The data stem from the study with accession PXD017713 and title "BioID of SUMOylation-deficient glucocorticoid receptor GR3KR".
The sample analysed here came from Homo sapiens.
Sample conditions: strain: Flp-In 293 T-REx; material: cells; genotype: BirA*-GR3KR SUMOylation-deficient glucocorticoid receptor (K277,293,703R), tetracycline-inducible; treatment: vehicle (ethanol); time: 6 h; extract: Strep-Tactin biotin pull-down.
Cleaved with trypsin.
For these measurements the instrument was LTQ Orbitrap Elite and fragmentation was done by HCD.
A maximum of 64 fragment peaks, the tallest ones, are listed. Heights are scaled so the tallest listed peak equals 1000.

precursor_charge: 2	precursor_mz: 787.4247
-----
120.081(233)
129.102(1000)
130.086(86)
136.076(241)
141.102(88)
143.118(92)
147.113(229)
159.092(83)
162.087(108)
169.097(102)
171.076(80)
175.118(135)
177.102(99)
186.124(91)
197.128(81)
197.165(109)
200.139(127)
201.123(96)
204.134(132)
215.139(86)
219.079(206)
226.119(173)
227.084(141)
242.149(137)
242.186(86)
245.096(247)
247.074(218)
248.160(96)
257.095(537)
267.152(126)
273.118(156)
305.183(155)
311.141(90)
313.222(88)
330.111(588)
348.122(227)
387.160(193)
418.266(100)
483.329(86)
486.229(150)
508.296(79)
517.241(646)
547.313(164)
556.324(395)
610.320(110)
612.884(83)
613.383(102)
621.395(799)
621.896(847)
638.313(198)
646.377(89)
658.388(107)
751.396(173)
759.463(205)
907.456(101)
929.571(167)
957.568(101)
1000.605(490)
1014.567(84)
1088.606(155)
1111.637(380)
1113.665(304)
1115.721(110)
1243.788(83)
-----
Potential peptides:
#1 (cam)-SQNVMAAASIANIVK [40%]
Fragment annotation: 129.10 = y1-H2O | 147.11 = y1 | 387.16 = b3 | 273.12 = b2 | 1088.61 = y11 | 486.23 = b4 | 957.57 = y10 | 130.09 = y1-NH3